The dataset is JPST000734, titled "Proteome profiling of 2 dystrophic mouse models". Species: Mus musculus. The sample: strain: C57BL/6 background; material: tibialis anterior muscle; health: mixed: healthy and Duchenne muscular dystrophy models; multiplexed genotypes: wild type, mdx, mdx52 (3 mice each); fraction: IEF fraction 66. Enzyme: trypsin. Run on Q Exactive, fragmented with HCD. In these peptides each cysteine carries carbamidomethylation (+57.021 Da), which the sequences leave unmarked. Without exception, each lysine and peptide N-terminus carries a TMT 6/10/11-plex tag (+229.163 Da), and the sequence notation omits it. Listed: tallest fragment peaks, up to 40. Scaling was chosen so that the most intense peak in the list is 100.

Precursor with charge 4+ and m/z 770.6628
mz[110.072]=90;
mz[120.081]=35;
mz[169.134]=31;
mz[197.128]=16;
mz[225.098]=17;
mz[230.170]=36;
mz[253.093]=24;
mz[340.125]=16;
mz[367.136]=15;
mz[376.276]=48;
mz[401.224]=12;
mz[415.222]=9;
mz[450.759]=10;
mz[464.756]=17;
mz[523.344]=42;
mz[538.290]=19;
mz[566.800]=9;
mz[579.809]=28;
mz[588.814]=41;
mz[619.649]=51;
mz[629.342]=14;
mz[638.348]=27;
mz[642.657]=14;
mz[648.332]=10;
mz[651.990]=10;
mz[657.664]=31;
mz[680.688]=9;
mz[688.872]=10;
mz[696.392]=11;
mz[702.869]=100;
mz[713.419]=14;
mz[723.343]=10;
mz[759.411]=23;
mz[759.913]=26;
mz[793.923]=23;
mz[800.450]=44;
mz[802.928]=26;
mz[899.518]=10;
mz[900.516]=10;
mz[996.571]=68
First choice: ERENAVFTVELSHDNIPVSW(kyn)FK, 90%
Mods: oxidation to kynurenine on W20; Molecular formula: C134[13C]8H217N33[15N]2O41; Monoisotopic mass: 3078.6180 Da; Precursor error: +1.3 ppm; Share of listed intensity explained: 91%; Cleavages seen: 16 of 21; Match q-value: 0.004; Protein: Titin (Ttn, A2ASS6); Position in protein: 13731-13752; Taxon: Mus musculus; Precursor neutral mass: 3078.622 Da; Order not fixed by the main ion series: E1-A5, H13-D14
Ion assignments: 110.072: immonium H | 120.081: immonium F | 169.134: internal-PV-28 | 197.128: internal-PV | 225.098: internal-SH | 230.170: tag ion | 253.093: internal-HD | 340.125: internal-SHD | 367.136: internal-HDN | 376.276: y1 | 415.222: b5^2 | 464.756: b6^2 | 523.344: y2 | 538.290: b7^2 | 579.809: b8-18^2 | 588.814: b8^2 | 619.649: b14^3 | 629.342: b9-18^2 | 638.348: b9^2 | 657.664: b15^3 | 696.392: y3-17 | 702.869: b10^2 | 713.419: y3 | 759.411: b11^2 | 759.913: b11^2 M+1 | 793.923: b12-18^2 | 800.450: y4 | 802.928: b12^2 | 899.518: y5 | 900.516: y5 M+1 | 996.571: y6